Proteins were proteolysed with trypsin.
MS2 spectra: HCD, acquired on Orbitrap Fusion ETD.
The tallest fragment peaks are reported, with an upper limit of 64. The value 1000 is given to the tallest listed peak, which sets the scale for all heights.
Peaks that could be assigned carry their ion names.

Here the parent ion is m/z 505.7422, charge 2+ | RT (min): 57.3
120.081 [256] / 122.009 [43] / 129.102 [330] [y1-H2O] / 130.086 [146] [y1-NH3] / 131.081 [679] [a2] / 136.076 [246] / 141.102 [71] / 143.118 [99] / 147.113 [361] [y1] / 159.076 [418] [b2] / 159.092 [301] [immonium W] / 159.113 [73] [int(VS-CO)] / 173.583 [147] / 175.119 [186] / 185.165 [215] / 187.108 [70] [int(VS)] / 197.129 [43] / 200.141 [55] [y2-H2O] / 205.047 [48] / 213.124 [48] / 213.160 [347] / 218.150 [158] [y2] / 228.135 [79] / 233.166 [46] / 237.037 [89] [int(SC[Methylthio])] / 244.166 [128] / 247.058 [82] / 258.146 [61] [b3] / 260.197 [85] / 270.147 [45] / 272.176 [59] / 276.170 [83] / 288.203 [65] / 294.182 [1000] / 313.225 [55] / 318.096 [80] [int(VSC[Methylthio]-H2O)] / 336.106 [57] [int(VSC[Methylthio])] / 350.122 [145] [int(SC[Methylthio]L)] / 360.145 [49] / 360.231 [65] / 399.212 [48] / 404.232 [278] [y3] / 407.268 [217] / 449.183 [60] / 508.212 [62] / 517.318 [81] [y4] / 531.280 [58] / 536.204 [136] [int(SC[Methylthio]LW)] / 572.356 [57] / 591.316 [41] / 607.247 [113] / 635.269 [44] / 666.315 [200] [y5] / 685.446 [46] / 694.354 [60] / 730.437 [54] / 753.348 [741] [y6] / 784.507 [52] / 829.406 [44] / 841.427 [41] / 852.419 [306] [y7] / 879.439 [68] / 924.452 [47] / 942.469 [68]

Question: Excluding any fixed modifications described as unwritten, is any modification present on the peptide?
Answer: Yes. Mods: methylthio (MMTS) blocking on C5.

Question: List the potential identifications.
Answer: SAVSC[Methylthio]LWAK
Certainty: confident

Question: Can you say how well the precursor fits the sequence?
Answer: The computed m/z is 505.7435; the error is therefore -2.6 ppm.

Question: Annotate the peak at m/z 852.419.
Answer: m/z 852.419 corresponds to y7, i.e. the last 7 residues (VSCLWAK), charge 1+.

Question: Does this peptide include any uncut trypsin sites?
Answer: None.

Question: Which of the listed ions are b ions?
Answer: b2 and b3.